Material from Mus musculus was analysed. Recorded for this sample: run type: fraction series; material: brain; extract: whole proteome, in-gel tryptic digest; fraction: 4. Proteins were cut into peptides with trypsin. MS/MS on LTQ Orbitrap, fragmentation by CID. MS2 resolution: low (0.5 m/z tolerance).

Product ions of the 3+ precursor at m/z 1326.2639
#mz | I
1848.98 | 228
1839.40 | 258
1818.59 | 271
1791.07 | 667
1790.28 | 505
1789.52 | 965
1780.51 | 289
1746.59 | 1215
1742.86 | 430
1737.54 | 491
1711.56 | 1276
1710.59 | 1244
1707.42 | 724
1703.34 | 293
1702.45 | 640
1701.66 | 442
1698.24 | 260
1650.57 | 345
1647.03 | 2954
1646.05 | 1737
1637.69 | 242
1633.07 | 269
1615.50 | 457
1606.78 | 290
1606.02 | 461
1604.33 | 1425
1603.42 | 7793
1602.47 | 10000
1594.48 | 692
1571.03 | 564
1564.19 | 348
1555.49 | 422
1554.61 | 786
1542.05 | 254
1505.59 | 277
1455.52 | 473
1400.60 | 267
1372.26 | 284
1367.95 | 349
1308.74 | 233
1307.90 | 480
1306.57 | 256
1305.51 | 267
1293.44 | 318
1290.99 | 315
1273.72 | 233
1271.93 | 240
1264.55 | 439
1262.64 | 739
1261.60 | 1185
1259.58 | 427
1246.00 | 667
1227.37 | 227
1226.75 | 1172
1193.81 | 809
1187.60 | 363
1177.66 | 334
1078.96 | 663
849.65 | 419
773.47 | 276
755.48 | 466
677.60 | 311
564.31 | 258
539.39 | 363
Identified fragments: y5 = 564.31, y20++ = 1078.96, y23++ +SSC(cam) = 1246.00, y27++ = 1505.59, y29++ +PP = 1602.47, y30++ +S = 1646.05, y31++ +E = 1710.59, y32++ +A = 1746.59, y33++ +S = 1789.52, y34++ +V = 1839.40, y34+++ = 1226.75, b8 = 773.47, b25++ = 1400.60, b32++ = 1707.42, b33++ +A = 1742.86, b6-H2O = 539.39, b8-H2O = 755.48, y33+++ or y22-H2O++ = 1193.81
Call: TVVVSAESPPQM(ox)DESSC(cam)PSHQ(deam)TWLEGAEATALAC(cam)SAR (good, 85%)
Formula: C164H258N46O63S3; Matched intensity: 42%; Bond coverage: 12 of 36; Protein's organism: Mus musculus; Observed mass: 3975.770 Da; Residues the ladder does not order: T1-V3, Q11-E14, S15-C17, P18-E25, G26-L32, C34-R37